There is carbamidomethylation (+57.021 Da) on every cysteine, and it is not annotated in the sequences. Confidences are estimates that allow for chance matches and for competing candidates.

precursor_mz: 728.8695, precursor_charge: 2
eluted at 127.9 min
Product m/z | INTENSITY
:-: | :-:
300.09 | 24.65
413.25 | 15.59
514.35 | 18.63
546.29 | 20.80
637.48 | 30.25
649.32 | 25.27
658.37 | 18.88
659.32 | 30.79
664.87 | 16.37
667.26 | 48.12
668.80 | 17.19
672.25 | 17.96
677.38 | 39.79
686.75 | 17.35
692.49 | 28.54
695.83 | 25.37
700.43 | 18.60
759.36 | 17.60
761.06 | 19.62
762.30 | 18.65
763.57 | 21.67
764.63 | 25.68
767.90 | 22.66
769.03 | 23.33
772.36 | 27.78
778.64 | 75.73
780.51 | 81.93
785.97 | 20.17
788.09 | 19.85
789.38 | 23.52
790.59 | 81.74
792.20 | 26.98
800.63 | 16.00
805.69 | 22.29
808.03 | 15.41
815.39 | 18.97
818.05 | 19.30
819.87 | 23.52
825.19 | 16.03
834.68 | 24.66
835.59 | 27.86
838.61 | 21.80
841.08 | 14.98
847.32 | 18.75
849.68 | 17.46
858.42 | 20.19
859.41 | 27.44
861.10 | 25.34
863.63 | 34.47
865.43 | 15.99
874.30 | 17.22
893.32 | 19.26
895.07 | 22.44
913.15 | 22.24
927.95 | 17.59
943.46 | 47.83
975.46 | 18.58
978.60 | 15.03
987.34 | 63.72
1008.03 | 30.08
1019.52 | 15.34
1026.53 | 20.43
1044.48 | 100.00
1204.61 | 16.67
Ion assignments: y6 (667.26); y7 (780.51); y8 (943.46); y9 (1044.48); b3 (300.09); b4 (413.25); b5 (514.35); b6 (677.38); b7 (790.59); b8 (847.32); b9 (975.46); b11 (1204.61); y9-H2O (1026.53); b6-H2O (659.32); b7-H2O (772.36); y6-H2O or a6 (649.32)
Interpretation: DLAITYLGQQTSF
Assignment confidence: 99%
Mods: none | Monoisotopic mass: 1455.7246 Da | Precursor error: -0.1 ppm | Intensity explained: 36% | Bond coverage: 8 of 12 | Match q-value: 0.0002 | Organism: Schizosaccharomyces pombe

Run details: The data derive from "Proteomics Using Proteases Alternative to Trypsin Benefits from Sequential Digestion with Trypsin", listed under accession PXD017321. The sample derives from Schizosaccharomyces pombe OY26. The sample: strain: oy26; material: whole cell lysate; extract: in-gel digest with AspN. The protease here was Asp-N. Instrument and fragmentation method: LTQ Orbitrap Elite, CID. MS2 resolution: low (0.5 m/z tolerance).